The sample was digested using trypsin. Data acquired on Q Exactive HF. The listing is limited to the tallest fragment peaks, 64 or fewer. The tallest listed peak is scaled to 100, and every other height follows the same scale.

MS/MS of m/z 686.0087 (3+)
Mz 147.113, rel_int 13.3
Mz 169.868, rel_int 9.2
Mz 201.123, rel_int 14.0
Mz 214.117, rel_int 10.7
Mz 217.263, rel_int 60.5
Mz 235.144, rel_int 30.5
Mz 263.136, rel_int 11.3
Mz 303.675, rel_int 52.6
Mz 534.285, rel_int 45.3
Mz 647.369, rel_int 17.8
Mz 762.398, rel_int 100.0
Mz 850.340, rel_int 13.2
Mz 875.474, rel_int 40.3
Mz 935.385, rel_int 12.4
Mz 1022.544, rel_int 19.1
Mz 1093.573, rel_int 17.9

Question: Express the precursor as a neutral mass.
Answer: (m/z − 1.00728) × 3 = 2055.004 Da.

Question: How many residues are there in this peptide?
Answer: Peptide length = 18 residues.

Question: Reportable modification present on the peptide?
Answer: Nope.

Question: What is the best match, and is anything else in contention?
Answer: VYEDEDVLAFLDISQATK
How sure: 99%

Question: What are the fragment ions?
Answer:
y1	147.11
internal IS	201.12
a2	235.14
b2	263.14
y5	534.29
y6	647.37
y7	762.40
b7	850.34
y8	875.47
y9	1022.54
y10	1093.57

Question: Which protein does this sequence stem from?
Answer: HIT family protein (IGS65_005810, A0AAX1K104), residues 19 to 36.

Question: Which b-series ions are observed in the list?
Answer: b2 and b7.

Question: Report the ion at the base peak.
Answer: The signal at m/z 762.398 is annotated y7: the last 7 residues (DISQATK), charge 1+.